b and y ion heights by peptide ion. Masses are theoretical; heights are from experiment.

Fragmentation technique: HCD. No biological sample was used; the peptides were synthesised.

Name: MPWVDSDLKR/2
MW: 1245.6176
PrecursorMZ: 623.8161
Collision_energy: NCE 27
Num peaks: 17
175.12 9 y1
229.10 9 b2
303.21 2 y2
415.18 15 b3
416.30 6 y3
509.77 29 y8(2+)
514.25 7 b4
531.32 2 y4
558.30 100 y9(2+)
618.36 10 y5
629.28 5 b5
733.38 36 y6
831.33 3 b7
832.45 31 y7
1018.53 31 y8
1072.51 2 b9
1115.58 12 y9

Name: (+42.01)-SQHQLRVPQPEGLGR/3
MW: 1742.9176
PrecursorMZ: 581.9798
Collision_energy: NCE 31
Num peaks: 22
175.12 29 y1
258.11 15 b2
314.67 13 y6(2+)
395.17 17 b3
396.71 38 b6(2+)
402.25 19 y4
427.23 15 y8(2+)
446.24 25 b7(2+)
494.77 5 b8(2+)
523.23 16 b4
531.29 5 y5
554.81 23 y10(2+)
558.80 32 b9(2+)
611.36 59 y11(2+)
628.34 85 y6
671.85 9 b11(2+)
675.39 100 y12(2+)
743.92 72 y13(2+)
756.40 11 y7
807.94 8 y14(2+)
853.45 23 y8
891.48 13 b7

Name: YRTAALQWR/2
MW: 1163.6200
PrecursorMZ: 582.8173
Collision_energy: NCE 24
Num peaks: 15
175.12 57 y1
320.17 47 b2
361.20 10 y2
421.22 13 b3
489.26 7 y3
495.76 7 b8(2+)
501.29 7 y8(2+)
563.29 17 b5
602.34 10 y4
673.38 17 y5
676.38 27 b6
744.42 23 y6
804.44 67 b7
845.46 100 y7
990.52 47 b8

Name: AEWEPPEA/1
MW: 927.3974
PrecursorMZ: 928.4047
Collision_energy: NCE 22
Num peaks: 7
387.17 2 b3
413.20 100 y4
516.21 3 b4
542.25 4 y5
613.26 4 b5
728.33 2 y6
839.36 2 b7

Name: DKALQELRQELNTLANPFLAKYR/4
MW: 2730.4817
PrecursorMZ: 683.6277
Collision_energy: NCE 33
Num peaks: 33
175.12 55 y1
244.13 21 b2
315.17 24 b3
325.70 9 y5(2+)
338.18 15 y2
399.24 12 y6(2+)
428.25 12 b4
447.76 100 y7(2+)
466.28 18 y3
504.78 27 y8(2+)
513.94 21 b13(3+)
537.31 64 y4
540.30 15 y9(2+)
575.32 9 b15(3+)
606.32 30 b10(2+)
613.33 12 b16(3+)
647.37 6 y11(2+)
650.40 79 y5
662.86 30 b11(2+)
683.05 36 y17(3+)
704.39 12 y12(2+)
719.89 52 b12(2+)
768.75 12 y19(3+)
770.41 91 b13(2+)
797.47 33 y6
806.45 18 y20(3+)
826.95 27 b14(2+)
830.13 33 y21(3+)
862.47 39 b15(2+)
894.52 97 y7
919.49 45 b16(2+)
1008.56 27 y8
1079.60 18 y9